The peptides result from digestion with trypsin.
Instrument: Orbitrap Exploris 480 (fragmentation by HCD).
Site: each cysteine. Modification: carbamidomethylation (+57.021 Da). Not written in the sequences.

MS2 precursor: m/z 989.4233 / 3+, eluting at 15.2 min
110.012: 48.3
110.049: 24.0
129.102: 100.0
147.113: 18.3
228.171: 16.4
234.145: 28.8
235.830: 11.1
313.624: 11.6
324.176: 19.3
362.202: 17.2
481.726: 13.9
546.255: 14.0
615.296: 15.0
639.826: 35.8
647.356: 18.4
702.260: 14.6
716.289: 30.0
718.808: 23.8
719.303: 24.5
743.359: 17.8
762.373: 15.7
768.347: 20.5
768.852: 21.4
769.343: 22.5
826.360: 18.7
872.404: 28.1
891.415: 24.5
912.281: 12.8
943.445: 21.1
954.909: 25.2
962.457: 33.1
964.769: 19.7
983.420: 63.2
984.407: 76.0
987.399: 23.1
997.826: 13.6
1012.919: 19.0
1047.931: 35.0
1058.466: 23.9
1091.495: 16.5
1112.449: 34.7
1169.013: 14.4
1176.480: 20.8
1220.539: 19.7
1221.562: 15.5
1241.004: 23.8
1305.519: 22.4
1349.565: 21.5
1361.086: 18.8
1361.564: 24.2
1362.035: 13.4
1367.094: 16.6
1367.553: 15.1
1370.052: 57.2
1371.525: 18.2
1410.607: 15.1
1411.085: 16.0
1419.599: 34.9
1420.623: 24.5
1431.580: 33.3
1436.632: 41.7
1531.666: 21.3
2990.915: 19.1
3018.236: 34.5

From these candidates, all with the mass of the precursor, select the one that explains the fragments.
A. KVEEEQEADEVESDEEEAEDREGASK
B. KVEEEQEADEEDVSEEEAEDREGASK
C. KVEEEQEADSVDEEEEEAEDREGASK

B, KVEEEQEADEEDVSEEEAEDREGASK. b and y ions matched to peaks: 27 for A, 32 for B and 27 for C.

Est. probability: 0.99
Assignments: y(1) 147.11; y(2) 234.15; y(4) 362.20; y(6) 647.36; y(6)^2 324.18; y(7) 762.37; y(8) 891.42; y(9) 962.46; y(9)^2 481.73; y(10) 1091.50; y(10)^2 546.26; y(11) 1220.54; y(12) 1349.57; y(13) 1436.63; y(13)^2 718.81; y(14)^2 768.35; y(17)^2 954.91; y(19)^2 1047.93; y(20)^2 1112.45; y(21)^2 1176.48; y(22)^2 1241.00; y(23)^2 1305.52; y(24)^2 1370.05; y(25)^2 1419.60; b(2) 228.17; b(5) 615.30; b(6) 743.36; b(7) 872.40; b(8) 943.45; b(9) 1058.47; b(12) 1431.58; b(12)^2 716.29; y(1)-18 129.10; y(25)-17^2 1411.09; precursor-18^3 983.42; y(14)^2 iso1 768.85